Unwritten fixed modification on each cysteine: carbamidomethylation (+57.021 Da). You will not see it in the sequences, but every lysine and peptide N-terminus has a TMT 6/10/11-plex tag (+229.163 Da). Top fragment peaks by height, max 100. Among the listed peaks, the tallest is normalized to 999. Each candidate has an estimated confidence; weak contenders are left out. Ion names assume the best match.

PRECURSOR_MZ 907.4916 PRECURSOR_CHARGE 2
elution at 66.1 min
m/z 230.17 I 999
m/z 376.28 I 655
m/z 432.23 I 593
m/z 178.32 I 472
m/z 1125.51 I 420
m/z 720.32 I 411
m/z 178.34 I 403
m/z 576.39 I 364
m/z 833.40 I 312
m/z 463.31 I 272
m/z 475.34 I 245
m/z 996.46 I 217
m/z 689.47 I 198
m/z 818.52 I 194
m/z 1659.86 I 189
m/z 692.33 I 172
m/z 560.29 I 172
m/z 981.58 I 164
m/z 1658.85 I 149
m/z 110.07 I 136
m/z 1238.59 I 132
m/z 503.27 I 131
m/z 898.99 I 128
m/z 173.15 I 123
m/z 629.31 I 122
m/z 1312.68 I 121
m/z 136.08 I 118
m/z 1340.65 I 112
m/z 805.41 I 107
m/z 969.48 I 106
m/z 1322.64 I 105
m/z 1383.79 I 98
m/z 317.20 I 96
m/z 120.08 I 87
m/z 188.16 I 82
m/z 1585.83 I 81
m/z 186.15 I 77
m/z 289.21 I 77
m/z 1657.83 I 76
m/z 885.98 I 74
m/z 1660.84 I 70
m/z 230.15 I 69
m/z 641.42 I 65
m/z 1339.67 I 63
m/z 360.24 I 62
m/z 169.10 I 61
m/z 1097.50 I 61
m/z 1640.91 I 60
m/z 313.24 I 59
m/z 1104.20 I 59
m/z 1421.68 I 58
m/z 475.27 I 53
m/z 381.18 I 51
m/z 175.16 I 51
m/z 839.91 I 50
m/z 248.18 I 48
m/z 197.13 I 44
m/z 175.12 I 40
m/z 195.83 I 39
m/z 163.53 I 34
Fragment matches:
y(1) +K 376.28
y(2) +V 475.34
y(3) +T 576.39
y(4) +L 689.47
y(5) +E 818.52
y(6) +Y 981.58
b(1) +S 317.20
b(2) +D 432.23
b(3) +A 503.27
b(4) +G 560.29
b(5) +C 720.32
b(6) +L 833.40
b(7) +Y 996.46
b(8) +E 1125.51
b(9) +L 1238.59
a(1) 289.21
a(3) 475.27
a(5) 692.33
a(6) 805.41
Imm-Y 136.08
tag ion 230.17
Candidate peptides:
1. SDAGCLYELTVK (prob. 99%)
Modified residues: only the fixed ones; Formula: C74[13C]8H134N16[15N]2O25S; Precursor error: -0.6 ppm; Bond coverage: 11 of 11; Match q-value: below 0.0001; Protein: F-box only protein 2 (FBXO2, Q9UK22); Taxon: Homo sapiens; Residues whose order the peaks leave open: none

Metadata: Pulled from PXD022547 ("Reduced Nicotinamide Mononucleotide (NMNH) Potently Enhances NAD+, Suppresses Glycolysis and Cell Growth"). The biological material was derived from Homo sapiens. The sample: material: cultured cells. The protein sample was treated with trypsin for digestion. Note that the data were acquired on Orbitrap Fusion Lumos with HCD fragmentation.